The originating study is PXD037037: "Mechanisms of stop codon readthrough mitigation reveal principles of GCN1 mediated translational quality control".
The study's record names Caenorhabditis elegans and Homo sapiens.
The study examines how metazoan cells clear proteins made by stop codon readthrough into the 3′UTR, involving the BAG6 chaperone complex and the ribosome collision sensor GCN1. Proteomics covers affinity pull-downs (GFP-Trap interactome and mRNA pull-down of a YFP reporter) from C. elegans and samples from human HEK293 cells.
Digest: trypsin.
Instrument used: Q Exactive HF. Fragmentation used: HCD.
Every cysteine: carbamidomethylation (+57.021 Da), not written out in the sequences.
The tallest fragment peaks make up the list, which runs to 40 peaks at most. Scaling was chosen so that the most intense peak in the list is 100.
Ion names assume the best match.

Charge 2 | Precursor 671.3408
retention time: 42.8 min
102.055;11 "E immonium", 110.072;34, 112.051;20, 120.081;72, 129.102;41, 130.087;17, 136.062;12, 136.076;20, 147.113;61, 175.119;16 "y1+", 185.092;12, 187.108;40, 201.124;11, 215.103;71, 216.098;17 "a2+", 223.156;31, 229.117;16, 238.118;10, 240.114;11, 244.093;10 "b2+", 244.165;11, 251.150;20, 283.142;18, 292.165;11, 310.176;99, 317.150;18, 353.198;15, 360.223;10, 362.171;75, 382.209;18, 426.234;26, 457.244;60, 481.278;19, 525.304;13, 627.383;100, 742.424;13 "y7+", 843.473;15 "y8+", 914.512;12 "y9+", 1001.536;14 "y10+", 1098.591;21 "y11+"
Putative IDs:
- NEPSATASQAPIR [probable, 90%]
PTMs: none; Chemical formula: C55H92N18O21; Mass error: -1.0 ppm; Bonds covered: 6 of 12; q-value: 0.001; Protein match: ABC transporter domain-containing protein (abcf-3, Q20306); Stretches of unproven order: N1-E2, A7-I12